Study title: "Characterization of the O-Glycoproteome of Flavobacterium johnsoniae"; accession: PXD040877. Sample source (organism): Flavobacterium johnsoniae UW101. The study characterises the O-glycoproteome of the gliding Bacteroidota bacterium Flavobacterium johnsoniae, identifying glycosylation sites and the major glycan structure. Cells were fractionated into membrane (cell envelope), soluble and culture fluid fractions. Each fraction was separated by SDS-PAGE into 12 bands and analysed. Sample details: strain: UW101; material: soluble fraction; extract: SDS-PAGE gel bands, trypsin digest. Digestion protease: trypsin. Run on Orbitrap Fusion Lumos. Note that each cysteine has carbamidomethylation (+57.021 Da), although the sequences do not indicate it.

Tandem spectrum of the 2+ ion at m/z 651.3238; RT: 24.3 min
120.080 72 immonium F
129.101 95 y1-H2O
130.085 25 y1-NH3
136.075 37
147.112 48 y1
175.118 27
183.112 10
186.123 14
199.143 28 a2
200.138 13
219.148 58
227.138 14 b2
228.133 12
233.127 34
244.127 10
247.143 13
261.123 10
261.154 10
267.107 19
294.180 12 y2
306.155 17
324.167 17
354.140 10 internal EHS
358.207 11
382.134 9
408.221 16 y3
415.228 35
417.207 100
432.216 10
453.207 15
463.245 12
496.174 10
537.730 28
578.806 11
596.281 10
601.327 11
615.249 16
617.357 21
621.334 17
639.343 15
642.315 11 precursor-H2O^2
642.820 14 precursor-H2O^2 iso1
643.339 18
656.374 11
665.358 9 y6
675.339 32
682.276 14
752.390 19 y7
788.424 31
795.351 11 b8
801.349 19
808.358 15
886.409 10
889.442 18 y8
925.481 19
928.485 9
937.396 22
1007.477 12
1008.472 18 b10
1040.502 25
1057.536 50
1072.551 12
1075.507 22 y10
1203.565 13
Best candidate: (+26)-VTGEHSGTVNFK
Posterior probability: 0.85
Other possibilities: another sequence or form (prob. 0.15)
Intensity explained: 32%; Source protein: Lipid/polyisoprenoid-binding YceI-like domain-containing protein (Fjoh_4888, A5FA81); Residues: 41-52; Protein's organism: Flavobacterium johnsoniae; Order not fixed by the main ion series: V1-T2, G3-E4, G7-T8